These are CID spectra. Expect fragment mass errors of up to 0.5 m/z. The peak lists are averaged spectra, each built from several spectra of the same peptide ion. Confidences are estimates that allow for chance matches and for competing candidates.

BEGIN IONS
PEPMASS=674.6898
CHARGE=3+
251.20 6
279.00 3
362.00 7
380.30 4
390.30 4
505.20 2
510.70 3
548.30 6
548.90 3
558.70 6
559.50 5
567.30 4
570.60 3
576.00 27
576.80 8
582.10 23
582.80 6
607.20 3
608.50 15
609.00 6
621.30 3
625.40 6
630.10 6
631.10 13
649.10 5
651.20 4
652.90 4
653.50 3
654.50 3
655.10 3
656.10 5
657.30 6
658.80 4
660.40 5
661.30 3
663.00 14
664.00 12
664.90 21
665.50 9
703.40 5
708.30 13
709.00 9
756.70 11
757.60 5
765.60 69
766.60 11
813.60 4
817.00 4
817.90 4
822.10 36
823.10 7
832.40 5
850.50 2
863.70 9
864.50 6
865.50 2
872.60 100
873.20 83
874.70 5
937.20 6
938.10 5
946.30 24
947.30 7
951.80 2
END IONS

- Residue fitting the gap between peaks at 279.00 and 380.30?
  A residue mass of 101.05, that of threonine (T), matches the observed gap of 101.30.

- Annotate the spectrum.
  y4 390.30, y7 +QGK 703.40, y8 +E 832.40, y11^2 +VRK 608.50, y13^2 +AE 708.30, y14^2 +N 765.60, y15^2 +I 822.10, y16^2 +T 872.60, y17^2 +F 946.30, y17^3 631.10, b2 +MF 279.00, b3 +T 380.30, b5 +IN 607.20, b14^2 817.00, y16-H2O^2 863.70

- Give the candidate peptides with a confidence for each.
  MFTINAEVRKEQGKGASR - confident

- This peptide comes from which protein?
  Large ribosomal subunit protein bL25 (rplY, P68919), residues 1 to 18.